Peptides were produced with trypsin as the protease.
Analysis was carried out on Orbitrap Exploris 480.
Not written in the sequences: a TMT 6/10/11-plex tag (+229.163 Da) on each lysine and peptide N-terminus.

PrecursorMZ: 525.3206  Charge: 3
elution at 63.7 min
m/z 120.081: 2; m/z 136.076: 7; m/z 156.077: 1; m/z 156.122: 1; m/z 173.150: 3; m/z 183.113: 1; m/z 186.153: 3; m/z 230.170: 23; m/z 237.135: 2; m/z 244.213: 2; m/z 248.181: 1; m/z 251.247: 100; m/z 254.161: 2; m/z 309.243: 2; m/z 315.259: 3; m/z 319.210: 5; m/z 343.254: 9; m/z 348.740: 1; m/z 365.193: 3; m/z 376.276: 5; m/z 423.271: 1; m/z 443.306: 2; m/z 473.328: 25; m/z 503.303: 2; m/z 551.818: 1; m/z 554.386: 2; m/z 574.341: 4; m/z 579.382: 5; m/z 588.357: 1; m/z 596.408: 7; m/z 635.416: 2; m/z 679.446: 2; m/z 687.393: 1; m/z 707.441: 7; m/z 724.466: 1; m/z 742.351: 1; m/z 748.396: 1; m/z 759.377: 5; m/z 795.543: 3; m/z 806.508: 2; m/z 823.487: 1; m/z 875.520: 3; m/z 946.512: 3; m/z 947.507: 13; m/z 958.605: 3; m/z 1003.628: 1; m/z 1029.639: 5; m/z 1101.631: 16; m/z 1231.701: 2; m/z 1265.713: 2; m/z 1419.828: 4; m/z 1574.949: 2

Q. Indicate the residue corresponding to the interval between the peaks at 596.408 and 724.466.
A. The residue matching the gap of 128.058 is glutamine (Q), residue mass 128.059.

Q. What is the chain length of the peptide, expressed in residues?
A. 9 residues long.

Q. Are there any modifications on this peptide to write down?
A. Modifications to report: none.

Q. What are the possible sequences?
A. LPRQVYDPK (confident)

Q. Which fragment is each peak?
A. 136.076 -> immonium Y; 230.170 -> cleaved tag; 315.259 -> a1+; 343.254 -> b1+; 376.276 -> y1+; 473.328 -> y2+; 579.382 -> b3-NH3+; 588.357 -> y3+; 596.408 -> b3+; 707.441 -> b4-NH3+; 724.466 -> b4+; 759.377 -> internal PRQVYD; 806.508 -> b5-NH3+; 1101.631 -> b7+; 1231.701 -> y8+

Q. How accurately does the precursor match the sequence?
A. theoretical_mz=525.3204; error=+0.4 ppm.

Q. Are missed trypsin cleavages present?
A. Yes, 1; the enzyme did not cut after R3.